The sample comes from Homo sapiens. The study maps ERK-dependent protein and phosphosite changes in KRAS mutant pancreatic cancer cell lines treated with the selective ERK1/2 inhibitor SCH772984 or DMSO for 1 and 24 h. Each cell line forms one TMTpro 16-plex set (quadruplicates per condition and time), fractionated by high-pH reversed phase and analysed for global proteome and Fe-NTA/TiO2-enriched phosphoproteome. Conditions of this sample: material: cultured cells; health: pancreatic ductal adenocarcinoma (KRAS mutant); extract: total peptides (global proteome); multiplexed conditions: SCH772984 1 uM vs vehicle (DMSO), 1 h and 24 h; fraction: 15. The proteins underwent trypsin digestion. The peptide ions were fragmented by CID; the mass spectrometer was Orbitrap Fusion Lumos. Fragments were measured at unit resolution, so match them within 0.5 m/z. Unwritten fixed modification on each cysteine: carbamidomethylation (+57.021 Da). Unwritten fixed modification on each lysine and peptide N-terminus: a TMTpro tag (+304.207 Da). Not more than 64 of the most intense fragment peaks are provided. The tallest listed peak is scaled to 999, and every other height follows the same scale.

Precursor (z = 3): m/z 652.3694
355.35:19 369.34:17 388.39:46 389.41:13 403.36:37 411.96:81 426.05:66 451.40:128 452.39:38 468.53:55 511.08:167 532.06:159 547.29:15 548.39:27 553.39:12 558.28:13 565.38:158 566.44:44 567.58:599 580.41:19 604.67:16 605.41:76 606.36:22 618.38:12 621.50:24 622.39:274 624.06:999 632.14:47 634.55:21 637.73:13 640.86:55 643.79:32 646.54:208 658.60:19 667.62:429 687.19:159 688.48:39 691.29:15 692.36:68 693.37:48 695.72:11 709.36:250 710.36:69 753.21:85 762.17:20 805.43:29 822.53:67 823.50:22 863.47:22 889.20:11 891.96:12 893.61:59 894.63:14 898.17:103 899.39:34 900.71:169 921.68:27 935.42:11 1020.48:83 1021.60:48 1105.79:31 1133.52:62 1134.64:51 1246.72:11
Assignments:
* 411.96 = y5++
* 451.40 = y1
* 468.53 = y6++
* 511.08 = b7++
* 548.39 = y2-NH3
* 565.38 = y2
* 567.58 = b8++
* 605.41 = y3-NH3
* 622.39 = y3
* 624.06 = b9++
* 646.54 = precursor-H2O+++
* 667.62 = b10++
* 692.36 = y4-NH3
* 709.36 = y4
* 710.36 = y4 iso1
* 753.21 = b12++ or y12-NH3++
* 822.53 = y5
* 823.50 = y5 iso1
* 1020.48 = b7
* 1021.60 = b7 iso1
* 1133.52 = b8
* 1134.64 = b8 iso1
* 1246.72 = b9
Peptide: EISDGDVIISGNK (99%)
Bonds covered: 6 of 12
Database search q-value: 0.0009
Source protein: Epidermal growth factor receptor (EGFR, P00533)
Position in protein: 455-467
Species: Homo sapiens
Neutral mass: 1954.086 Da
Stretches of unproven order: E1-V7